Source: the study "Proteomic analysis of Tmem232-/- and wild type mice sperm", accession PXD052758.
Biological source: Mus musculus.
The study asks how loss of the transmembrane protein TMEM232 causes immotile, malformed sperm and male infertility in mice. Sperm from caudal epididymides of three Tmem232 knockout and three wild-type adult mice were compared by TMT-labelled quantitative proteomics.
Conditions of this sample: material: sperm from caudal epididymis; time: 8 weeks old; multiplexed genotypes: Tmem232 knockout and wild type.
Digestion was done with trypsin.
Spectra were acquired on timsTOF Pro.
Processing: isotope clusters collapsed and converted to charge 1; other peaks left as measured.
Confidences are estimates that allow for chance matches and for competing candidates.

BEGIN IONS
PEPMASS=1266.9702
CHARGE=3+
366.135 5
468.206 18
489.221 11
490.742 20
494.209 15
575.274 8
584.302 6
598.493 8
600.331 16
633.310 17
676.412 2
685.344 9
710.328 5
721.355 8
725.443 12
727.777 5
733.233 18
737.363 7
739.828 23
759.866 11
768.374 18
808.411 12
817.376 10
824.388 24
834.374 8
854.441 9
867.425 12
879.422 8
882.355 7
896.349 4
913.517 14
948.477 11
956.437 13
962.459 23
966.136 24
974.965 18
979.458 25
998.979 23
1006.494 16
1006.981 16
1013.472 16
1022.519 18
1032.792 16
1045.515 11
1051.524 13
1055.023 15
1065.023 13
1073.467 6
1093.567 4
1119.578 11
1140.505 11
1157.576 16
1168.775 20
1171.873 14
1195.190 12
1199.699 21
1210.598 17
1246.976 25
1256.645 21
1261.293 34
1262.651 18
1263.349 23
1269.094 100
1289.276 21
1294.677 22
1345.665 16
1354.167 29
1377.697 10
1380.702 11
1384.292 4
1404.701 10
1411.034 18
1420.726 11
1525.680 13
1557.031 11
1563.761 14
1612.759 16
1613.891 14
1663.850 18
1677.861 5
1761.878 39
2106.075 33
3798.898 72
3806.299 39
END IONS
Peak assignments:
710.328  y6
725.443  b7
759.866  b14^2
824.388  b15^2
913.517  b9
962.459  b17^2
979.458  y9
1256.645  b12-17
1261.293  prec-17^3
1345.665  b25-17^2
1354.167  b25^2
1377.697  y13
1404.701  b13
2106.075  b19-18
Putative peptide: LGTIRPSSTVM[+15.9949]NMNEIYTVLGQGEVLPTAFEASEK (0.50); or LGTIRPSSTVMNM[+15.9949]NEIYTVLGQGEVLPTAFEASEK (0.40)
Species: Mus musculus